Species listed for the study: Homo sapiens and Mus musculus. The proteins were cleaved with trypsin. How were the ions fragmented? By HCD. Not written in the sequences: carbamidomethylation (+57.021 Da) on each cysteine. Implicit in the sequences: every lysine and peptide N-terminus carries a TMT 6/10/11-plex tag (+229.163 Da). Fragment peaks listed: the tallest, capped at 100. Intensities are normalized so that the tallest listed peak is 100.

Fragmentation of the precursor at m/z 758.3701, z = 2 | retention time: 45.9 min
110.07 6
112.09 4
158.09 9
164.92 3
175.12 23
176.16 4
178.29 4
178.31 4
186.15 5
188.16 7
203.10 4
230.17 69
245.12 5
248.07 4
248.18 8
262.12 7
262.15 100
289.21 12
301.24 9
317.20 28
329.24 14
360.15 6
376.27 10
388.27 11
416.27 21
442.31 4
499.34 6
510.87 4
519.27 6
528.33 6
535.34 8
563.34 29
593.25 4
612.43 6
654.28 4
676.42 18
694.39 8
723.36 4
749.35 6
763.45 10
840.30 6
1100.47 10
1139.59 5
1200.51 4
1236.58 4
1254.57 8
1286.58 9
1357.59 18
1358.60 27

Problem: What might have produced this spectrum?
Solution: SVFLSCSEDSR
Confidence in the match: almost certain, 99%

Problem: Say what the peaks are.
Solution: y1 175.12; y2 262.15; y5 593.25; y7 840.30; y9 1100.47; b1 317.20; b2 416.27; b3 563.34; b4 676.42; b5 763.45; b9 1254.57; y1-NH3 158.09; y2-NH3 245.12; y3-NH3 360.15; b9-H2O 1236.58; a1 289.21; a2 388.27; a3 535.34; precursor-H2O^2+ 749.35; SC internal 248.07; immonium R-NH3 112.09; cleaved tag 230.17

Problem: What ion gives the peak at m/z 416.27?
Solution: The peak at m/z 416.27 is assigned to b2, which represents the first 2 residues (SV), charge 1+.

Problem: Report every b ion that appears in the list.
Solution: b1, b2, b3, b4, b5 and b9.

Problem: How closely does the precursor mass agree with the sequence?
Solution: From the calculated m/z, 758.3692, an error of +1.2 ppm follows.